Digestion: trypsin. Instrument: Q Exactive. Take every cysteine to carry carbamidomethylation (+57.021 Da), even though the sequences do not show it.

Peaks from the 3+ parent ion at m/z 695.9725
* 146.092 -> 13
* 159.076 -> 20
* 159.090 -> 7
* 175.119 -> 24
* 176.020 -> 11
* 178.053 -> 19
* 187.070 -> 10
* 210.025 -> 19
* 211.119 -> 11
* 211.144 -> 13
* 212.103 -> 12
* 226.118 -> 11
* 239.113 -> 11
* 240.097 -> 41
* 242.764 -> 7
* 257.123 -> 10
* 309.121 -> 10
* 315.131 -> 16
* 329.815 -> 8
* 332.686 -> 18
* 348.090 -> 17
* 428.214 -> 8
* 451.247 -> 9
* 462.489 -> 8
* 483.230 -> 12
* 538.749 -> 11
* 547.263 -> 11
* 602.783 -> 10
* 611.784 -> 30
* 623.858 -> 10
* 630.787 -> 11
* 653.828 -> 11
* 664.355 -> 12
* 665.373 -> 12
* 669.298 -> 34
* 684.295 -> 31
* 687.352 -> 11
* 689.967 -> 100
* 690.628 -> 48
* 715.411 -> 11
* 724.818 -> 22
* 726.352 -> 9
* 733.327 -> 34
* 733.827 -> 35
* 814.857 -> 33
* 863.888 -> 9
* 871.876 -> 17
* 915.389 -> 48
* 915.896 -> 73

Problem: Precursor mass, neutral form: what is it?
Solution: It comes to 2084.896 Da, via (m/z − 1.00728) × 3.

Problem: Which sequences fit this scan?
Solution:
1. QQSNYQDEQGEDWRFR, probability 99%

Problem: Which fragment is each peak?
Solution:
175.12  y1
664.36  y4
332.69  y4++
483.23  y7++
547.26  y8++
611.78  y9++
669.30  y10++
733.33  y11++
814.86  y12++
871.88  y13++
915.39  y14++
257.12  b2
538.75  y8-NH3++
602.78  y9-H2O++
724.82  y11-NH3++
239.11  b2-H2O
240.10  b2-NH3
689.97  parent-H2O+++
159.08  internal GE-CO
187.07  internal GE
315.13  internal EQG
159.09  imm(W)
733.83  y11++ M+1
915.90  y14++ M+1

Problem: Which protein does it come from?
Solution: Centrosomal protein of 128 kDa (CEP128, Q6ZU80, Homo sapiens), residues 336 to 351.